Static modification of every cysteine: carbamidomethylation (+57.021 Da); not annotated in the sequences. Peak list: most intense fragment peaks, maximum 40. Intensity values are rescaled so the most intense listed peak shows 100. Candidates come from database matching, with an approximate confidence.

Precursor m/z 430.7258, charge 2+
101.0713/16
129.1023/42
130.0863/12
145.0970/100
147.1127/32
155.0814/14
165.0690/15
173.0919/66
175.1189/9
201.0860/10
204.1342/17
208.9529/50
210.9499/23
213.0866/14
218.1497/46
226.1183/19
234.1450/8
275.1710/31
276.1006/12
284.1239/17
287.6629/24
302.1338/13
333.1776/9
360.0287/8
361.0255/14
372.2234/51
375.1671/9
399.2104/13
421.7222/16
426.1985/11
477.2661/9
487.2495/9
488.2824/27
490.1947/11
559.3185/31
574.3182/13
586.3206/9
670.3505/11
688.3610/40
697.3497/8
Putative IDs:
1. TAEAGGVAGK [confident]
PTMs: none; Formula: C35H61N11O14; Calculated mass: 859.4399 Da; Precursor error: -3.4 ppm; Bonds covered: 6 of 9; Protein match: Poly [ADP-ribose] polymerase 1 (Parp1, P11103); Protein positions: 88-97; Order not shown by the fragments: T1-A2, G5-V7
Ion assignments:
y1 +K: 147.1127
y2 +G: 204.1342
y3 +A: 275.1710
y6 +GGV: 488.2824
y7 +A: 559.3185
y8 +E: 688.3610
b2 +TA: 173.0919
b3 +E: 302.1338
y1-H2O: 129.1023
y1-NH3: 130.0863
y8-H2O: 670.3505
b2-H2O: 155.0814
b3-H2O: 284.1239
a2: 145.0970
parent-H2O++: 421.7222
int(AE): 201.0860

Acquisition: The sample comes from Mus musculus. Recorded for this sample: strain: E14 mouse embryonic stem cells; material: cell lysate; genotype: stable expression of human PADI4; extract: cyclic peptide pull-down. The digesting enzyme was trypsin. Fragmentation: HCD; instrument: Q Exactive.